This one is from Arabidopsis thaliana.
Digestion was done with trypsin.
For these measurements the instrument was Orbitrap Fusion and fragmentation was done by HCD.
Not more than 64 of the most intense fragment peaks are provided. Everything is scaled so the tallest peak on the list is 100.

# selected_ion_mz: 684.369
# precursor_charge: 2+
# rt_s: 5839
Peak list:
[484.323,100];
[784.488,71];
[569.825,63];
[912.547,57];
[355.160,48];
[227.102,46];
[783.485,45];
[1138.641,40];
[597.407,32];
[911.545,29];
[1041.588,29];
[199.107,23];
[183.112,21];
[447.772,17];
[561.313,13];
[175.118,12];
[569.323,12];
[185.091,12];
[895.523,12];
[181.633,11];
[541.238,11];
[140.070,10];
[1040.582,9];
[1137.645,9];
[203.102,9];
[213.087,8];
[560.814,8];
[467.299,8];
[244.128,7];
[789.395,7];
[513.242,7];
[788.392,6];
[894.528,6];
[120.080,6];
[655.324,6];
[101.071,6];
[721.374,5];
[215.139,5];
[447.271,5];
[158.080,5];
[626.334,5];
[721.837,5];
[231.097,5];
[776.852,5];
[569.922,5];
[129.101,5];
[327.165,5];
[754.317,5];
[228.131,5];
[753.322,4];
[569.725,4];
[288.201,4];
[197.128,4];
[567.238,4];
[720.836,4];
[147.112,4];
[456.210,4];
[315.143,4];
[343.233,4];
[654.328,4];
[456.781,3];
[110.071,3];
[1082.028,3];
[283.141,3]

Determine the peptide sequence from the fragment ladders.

With m/z 684.369 and charge 2+, the precursor has a neutral mass of 1366.723 Da.

From the C-terminus, the y series, with water plus one proton (19.018) as its origin:
y1 175.118: +156.100 = R
y2 288.201: +113.083 = L/I
y4 484.323: +196.122 = perhaps P + V (order unknown)
y5 597.407: +113.084 = L/I
y6 783.485: +186.078 = W
y7 911.545: +128.060 = Q
y8 1040.582: +129.037 = E
y9 1137.645: +97.063 = P
Mass difference, last y ion to MH+: 230.09 = perhaps E + T (order unknown)

The steps fix [230.09]PEQWL[196.122]LR, where a mass stands for residues that they leave open. I and L are not distinguished.

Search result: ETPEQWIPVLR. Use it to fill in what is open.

ET accounts for the 230.09 gap (calc. 230.090).
PV accounts for the 196.122 gap (calc. 196.121).
The whole peptide comes to 1366.725 Da, against 1366.723 measured.

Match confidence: firm, 99%
Identified fragments: 175.118 is y_1+; 288.201 is y_2+; 484.323 is y_4+; 597.407 is y_5+; 783.485 is y_6+; 911.545 is y_7+; 1040.582 is y_8+; 1137.645 is y_9+; 569.323 is y_9++; 231.097 is b_2+; 467.299 is y_4-NH3+; 560.814 is y_9-NH3++; 213.087 is b_2-H2O+; 567.238 is b_5-H2O+; 753.322 is b_6-H2O+; 203.102 is a_2+; 355.160 is internal PEQ; 456.210 is internal TPEQ; 541.238 is internal PEQW; 101.071 is immonium Q